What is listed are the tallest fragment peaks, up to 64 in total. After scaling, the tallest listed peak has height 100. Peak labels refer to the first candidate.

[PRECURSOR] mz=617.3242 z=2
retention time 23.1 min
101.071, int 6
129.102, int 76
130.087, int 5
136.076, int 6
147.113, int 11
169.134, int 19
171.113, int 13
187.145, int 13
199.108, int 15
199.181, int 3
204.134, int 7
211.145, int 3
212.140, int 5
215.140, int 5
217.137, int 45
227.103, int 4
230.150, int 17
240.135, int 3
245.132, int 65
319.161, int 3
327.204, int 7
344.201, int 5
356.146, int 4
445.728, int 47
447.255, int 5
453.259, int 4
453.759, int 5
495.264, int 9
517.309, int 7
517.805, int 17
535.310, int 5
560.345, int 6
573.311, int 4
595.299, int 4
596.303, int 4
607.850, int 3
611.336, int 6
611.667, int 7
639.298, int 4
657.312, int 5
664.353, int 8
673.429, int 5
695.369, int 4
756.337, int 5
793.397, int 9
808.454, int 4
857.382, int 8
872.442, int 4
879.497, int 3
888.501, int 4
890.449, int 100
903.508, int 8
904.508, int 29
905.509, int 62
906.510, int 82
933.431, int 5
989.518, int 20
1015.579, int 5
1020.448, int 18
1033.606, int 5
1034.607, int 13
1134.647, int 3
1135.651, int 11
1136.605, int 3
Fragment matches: 147.113 -> y1 +K, 535.310 -> y5, 664.353 -> y6 +E, 793.397 -> y7 +E, 890.449 -> y8 +P, 445.728 -> y8++, 989.518 -> y9 +V, 495.264 -> y9++, 245.132 -> b2 +LM, 344.201 -> b3 +V, 129.102 -> y1-H2O, 130.087 -> y1-NH3, 872.442 -> y8-H2O, 217.137 -> a2, 356.146 -> internal PEE, 657.312 -> internal PEESTL
Sequence: LMVPEESTLSK
Chance of being right: 99%
Mass error: +1.3 ppm
Backbone bonds with an ion: 6 of 10
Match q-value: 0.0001
From protein: tRNA (guanine(26)-N(2))-dimethyltransferase (trm1, P0CW65)
Residues: 11-21
Taxon: Methanococcus maripaludis
Measured neutral mass: 1232.634 Da
Probably co-isolated: QSGTAYKVDVQLLKDGK [z=3] - 204.134 -> y2, 319.161 -> y3, 447.255 -> y4, 560.345 -> y5, 673.429 -> y6, 1015.579 -> y9

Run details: Species in the dataset: Nitratidesulfovibrio vulgaris str. Hildenborough and Methanococcus maripaludis S2. The sample: treatment: monoculture; material: whole cells; medium: CCMA medium, anaerobic, 37 °C; time: stationary phase. Proteins were digested with trypsin. Precursors were fragmented using HCD; instrument: Orbitrap Exploris 480.